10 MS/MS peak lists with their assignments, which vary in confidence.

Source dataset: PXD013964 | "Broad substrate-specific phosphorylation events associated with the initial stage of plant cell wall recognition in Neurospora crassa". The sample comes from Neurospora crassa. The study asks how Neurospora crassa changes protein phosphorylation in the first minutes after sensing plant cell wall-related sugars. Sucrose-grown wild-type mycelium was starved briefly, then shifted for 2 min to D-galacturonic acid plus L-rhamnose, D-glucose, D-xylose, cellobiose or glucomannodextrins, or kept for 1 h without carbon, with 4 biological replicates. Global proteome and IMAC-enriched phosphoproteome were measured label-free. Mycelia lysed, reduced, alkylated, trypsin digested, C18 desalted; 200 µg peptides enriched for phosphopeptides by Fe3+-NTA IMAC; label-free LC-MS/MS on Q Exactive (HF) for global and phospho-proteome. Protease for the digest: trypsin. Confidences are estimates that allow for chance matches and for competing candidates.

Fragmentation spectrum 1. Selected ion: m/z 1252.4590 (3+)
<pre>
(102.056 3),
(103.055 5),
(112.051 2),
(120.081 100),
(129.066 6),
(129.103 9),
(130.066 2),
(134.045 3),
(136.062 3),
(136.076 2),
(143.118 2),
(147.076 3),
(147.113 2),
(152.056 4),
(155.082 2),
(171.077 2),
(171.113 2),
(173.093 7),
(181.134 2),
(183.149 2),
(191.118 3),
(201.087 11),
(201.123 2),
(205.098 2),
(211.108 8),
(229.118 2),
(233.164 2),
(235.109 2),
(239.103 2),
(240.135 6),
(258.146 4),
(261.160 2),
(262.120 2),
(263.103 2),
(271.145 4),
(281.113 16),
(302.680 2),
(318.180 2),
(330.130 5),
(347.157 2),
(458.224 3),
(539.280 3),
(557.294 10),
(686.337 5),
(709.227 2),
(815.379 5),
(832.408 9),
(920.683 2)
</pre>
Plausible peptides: unassigned

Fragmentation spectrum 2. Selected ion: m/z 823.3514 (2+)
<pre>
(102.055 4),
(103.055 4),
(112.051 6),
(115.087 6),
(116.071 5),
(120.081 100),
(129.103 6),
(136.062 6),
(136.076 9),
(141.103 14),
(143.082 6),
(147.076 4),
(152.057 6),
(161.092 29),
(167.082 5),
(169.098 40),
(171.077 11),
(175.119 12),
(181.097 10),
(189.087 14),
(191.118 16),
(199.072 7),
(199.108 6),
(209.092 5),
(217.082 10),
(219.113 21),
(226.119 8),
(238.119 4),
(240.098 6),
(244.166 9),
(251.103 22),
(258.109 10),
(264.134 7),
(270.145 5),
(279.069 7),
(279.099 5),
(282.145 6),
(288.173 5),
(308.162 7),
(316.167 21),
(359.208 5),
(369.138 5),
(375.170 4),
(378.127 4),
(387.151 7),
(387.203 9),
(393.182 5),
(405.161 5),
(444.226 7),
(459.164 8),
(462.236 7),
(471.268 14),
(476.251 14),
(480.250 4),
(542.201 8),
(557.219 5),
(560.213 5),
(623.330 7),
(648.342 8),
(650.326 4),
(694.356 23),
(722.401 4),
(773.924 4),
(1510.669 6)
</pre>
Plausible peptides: none found

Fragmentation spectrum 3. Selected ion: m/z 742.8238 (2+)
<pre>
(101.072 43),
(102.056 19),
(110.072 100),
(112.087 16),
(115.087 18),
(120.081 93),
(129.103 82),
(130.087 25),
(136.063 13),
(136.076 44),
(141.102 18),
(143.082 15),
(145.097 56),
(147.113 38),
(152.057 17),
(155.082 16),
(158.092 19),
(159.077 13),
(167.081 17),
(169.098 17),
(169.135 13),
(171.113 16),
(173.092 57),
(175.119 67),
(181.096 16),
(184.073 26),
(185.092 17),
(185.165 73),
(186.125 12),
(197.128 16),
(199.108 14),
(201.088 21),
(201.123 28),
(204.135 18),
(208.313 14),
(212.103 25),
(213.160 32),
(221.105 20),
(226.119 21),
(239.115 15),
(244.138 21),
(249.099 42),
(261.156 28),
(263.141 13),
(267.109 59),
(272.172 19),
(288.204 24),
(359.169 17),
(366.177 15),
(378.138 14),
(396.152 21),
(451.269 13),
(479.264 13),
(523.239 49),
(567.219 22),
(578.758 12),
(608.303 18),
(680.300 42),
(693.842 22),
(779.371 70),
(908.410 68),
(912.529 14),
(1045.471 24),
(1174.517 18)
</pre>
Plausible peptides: no reliable match

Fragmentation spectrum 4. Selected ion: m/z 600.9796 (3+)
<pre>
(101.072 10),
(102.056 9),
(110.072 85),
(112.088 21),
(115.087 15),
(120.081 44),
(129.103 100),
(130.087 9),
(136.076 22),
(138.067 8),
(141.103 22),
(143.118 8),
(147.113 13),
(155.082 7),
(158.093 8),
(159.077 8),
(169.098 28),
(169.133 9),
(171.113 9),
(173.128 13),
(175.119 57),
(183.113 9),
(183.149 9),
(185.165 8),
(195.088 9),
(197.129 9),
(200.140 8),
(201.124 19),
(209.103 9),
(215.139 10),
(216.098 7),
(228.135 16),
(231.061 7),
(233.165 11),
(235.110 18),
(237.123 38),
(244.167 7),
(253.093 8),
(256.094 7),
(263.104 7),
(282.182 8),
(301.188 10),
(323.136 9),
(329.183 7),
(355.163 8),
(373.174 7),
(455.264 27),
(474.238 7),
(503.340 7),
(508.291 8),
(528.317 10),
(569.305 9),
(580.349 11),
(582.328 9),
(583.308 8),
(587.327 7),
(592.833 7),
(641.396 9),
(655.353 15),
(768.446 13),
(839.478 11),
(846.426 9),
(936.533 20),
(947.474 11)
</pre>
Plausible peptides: no reliable match

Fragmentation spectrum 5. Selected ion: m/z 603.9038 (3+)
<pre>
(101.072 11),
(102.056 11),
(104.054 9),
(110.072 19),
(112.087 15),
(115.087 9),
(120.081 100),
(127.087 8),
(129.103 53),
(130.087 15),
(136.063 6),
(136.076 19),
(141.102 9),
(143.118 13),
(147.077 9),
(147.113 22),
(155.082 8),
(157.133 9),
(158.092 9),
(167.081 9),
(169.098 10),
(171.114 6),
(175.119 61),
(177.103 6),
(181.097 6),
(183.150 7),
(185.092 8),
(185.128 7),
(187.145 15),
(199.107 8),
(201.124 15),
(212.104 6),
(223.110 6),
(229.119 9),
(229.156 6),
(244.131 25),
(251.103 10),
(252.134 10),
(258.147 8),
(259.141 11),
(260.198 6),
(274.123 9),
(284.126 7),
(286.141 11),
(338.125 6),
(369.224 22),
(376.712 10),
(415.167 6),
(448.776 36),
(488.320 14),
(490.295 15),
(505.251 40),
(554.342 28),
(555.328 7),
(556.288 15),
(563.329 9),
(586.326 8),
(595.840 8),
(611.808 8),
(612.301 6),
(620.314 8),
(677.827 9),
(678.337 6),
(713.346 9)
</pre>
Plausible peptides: no confident match

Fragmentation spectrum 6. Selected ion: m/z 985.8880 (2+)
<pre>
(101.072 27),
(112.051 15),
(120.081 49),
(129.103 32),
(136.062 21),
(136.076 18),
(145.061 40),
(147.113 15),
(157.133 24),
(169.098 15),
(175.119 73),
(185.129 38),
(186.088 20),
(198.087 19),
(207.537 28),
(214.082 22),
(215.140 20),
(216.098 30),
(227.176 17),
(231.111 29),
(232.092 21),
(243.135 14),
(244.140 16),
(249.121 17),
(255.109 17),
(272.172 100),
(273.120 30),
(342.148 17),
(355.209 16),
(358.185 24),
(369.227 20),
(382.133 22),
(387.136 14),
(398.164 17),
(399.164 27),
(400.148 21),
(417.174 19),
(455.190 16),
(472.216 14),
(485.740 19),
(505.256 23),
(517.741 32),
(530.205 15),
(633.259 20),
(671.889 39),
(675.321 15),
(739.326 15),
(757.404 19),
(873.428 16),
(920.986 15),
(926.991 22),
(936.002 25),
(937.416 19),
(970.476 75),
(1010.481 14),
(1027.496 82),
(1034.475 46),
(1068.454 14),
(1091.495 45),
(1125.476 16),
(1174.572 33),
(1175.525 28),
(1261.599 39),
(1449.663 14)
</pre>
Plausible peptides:
#1 SGSQGMSFGPPTSM(ox)FNS(ph)R, probability 98%
From protein: MIF4G domain-containing protein (NCU07868, U9WGE0); Species: Neurospora crassa
Peak assignments:
175.119  y(1)
145.061  b(2)
232.092  b(3)
417.174  b(5)
244.140  y(2)-H3PO4
358.185  y(3)-H3PO4
505.256  y(4)-H3PO4
739.326  y(6)-H3PO4
937.416  y(8)-H3PO4
1034.475  y(9)-H3PO4
1068.454  y(9)-CH4SO
517.741  y(9)-H3PO4(2+)
1091.495  y(10)-H3PO4
1125.476  y(10)-CH4SO
214.082  b(3)-H2O
399.164  b(5)-H2O
400.148  b(5)-NH3
530.205  b(6)-H2O
255.109  int(GSQ-H2O)
273.120  int(GSQ)
101.072  Imm-Q
120.081  Imm-F

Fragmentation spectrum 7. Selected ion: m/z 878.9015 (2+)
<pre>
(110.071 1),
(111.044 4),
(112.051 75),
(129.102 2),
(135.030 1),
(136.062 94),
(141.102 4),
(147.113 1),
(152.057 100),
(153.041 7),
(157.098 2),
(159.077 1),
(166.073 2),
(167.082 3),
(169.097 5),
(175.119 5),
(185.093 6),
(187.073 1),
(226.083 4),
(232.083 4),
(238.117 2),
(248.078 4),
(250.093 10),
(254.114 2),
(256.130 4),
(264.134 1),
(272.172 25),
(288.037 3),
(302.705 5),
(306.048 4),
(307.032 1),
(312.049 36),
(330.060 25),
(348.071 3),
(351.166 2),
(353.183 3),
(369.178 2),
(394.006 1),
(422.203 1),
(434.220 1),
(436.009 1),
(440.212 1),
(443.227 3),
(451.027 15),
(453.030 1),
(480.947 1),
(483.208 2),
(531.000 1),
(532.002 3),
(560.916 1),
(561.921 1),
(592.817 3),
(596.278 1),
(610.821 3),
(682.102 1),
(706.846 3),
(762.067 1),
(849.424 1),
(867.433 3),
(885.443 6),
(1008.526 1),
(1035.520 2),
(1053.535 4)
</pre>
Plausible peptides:
#1 APSPSPS(ph)PAPPSGSSTPR, probability 70%
#2 APSPS(ph)PSPAPPSGSSTPR, probability 15%
From protein: DnaJ domain-containing protein (NCU06052, Q7S4Z8); Species: Neurospora crassa
Peak assignments (best match):
175.119  y(1)
272.172  y(2)
885.443  y(9)
443.227  y(9)(2+)
1053.535  y(11)
169.097  b(2)
256.130  b(3)
353.183  b(4)
440.212  b(5)
867.433  y(9)-H2O
434.220  y(9)-H2O(2+)
1035.520  y(11)-H2O
238.117  b(3)-H2O
422.203  b(5)-H2O
141.102  a(2)

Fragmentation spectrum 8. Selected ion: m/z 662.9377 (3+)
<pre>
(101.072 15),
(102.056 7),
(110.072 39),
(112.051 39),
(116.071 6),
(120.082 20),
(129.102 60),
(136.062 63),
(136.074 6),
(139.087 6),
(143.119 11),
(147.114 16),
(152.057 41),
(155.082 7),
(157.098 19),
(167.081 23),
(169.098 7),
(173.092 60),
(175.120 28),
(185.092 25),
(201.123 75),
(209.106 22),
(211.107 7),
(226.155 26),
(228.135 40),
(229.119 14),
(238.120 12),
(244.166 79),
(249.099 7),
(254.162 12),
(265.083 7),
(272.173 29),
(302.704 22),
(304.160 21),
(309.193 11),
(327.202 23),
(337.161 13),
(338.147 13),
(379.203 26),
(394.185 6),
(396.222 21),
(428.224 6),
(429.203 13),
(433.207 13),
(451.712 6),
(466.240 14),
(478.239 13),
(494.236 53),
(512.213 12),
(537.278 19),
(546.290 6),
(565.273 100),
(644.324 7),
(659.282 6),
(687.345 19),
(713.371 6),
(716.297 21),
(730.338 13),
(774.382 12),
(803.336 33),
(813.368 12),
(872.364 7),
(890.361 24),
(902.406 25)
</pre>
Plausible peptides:
#1 DIQHAPGS(ph)NPSSGFST(ph)PK, probability 85%
#2 DIQHAPGS(ph)NPSSGFS(ph)TPK, probability 5%
#3 DIQHAPGSNPS(ph)SGFST(ph)PK, probability 5%
From protein: Aha1 domain-containing protein (NCU04087, Q7RWM2); Species: Neurospora crassa
Peak assignments (best match):
147.114  y(1)
244.166  y(2)
512.213  y(4)
659.282  y(5)
716.297  y(6)
803.336  y(7)
890.361  y(8)
229.119  b(2)
494.236  b(4)
565.273  b(5)
129.102  y(1)-H2O
226.155  y(2)-H2O
327.202  y(3)-H3PO4
872.364  y(8)-H2O
211.107  b(2)-H2O
902.406  b(9)-H3PO4
451.712  b(9)-H3PO4(2+)
201.123  a(2)
466.240  a(4)
537.278  a(5)
337.161  int(QHA)
101.072  Imm-Q
110.072  Imm-H
120.082  Imm-F

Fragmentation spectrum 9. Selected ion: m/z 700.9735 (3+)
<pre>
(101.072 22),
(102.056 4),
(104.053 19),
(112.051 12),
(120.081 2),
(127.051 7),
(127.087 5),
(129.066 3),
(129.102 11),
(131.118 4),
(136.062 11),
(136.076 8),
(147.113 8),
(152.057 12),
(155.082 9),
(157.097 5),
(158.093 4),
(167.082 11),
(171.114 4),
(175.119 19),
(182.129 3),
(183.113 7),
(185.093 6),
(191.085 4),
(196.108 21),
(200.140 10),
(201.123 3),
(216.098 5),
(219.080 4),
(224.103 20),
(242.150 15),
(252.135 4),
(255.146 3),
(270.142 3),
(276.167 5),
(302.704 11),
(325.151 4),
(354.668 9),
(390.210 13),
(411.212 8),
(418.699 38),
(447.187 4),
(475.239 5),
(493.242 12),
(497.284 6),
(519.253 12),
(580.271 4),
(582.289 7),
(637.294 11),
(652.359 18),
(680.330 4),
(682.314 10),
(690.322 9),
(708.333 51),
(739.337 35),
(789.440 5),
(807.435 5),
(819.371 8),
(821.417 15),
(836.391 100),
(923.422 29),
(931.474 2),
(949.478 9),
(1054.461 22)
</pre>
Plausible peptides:
#1 GS(ph)PPTASGALQMSPGYENTR, probability 90%
#2 GSPPTAS(ph)GALQMSPGYENTR, probability 5%
From protein: Dim2-associated protein 1 (dap-1, V5IMT0); Species: Neurospora crassa
Peak assignments (best match):
175.119  y(1)
276.167  y(2)
390.210  y(3)
519.253  y(4)
682.314  y(5)
739.337  y(6)
836.391  y(7)
418.699  y(7)(2+)
923.422  y(8)
1054.461  y(9)
158.093  y(1)-NH3
819.371  y(7)-NH3
127.051  b(2)-H3PO4
224.103  b(3)-H3PO4
493.242  b(6)-H3PO4
580.271  b(7)-H3PO4
637.294  b(8)-H3PO4
708.333  b(9)-H3PO4
821.417  b(10)-H3PO4
949.478  b(11)-H3PO4
127.087  int(PG-CO)
129.066  int(GA)
155.082  int(PG)
157.097  int(SP-CO)
167.082  int(SP-H2O)
185.093  int(SP)
191.085  int(MS-CO)
216.098  int(NT)
219.080  int(MS)
242.150  int(LQ)
447.187  int(PGYE)
101.072  Imm-Q
102.056  Imm-E
104.053  Imm-M
136.076  Imm-Y

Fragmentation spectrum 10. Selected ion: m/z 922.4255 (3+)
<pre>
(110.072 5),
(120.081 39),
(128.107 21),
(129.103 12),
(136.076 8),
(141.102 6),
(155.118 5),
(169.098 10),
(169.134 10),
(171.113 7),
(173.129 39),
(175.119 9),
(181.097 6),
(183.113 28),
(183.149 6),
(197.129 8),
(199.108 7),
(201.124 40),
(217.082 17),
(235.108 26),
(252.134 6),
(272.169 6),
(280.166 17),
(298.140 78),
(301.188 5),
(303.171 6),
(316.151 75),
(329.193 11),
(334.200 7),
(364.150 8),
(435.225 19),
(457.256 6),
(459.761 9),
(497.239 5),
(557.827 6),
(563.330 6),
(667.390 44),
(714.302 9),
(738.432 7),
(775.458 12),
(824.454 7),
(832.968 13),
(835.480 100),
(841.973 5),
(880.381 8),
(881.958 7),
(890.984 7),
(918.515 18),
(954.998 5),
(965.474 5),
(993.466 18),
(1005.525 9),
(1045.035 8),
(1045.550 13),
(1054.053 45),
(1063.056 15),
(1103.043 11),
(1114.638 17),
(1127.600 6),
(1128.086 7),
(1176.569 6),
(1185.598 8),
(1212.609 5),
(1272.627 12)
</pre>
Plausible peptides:
#1 VTDFPTEDDRPS(ph)LPVT(ph)PAPIQGPR, probability 80%
#2 VTDFPT(ph)EDDRPSLPVT(ph)PAPIQGPR, probability 20%
From protein: Glycogenin (gnn, V5ILS6); Species: Neurospora crassa
Peak assignments (best match):
175.119  y(1)
272.169  y(2)
329.193  y(3)
457.256  y(4)
667.390  y(6)
334.200  y(6)(2+)
738.432  y(7)
835.480  y(8)
1212.609  y(11)
201.124  b(2)
316.151  b(3)
918.515  y(9)-H3PO4
459.761  y(9)-H3PO4(2+)
1114.638  y(11)-H3PO4
557.827  y(11)-H3PO4(2+)
824.454  y(15)-H3PO4(2+)
881.958  y(16)-H3PO4(2+)
1103.043  y(20)-H3PO4(2+)
1176.569  y(21)-H3PO4(2+)
183.113  b(2)-H2O
298.140  b(3)-H2O
173.129  a(2)
141.102  int(PA-CO)
169.098  int(PA)
169.134  int(PV-CO)
171.113  int(PT-CO)
181.097  int(PT-H2O)
197.129  int(PV)
199.108  int(PT)
217.082  int(TD)
364.150  int(TDF)
714.302  int(PTEDDR)
120.081  Imm-F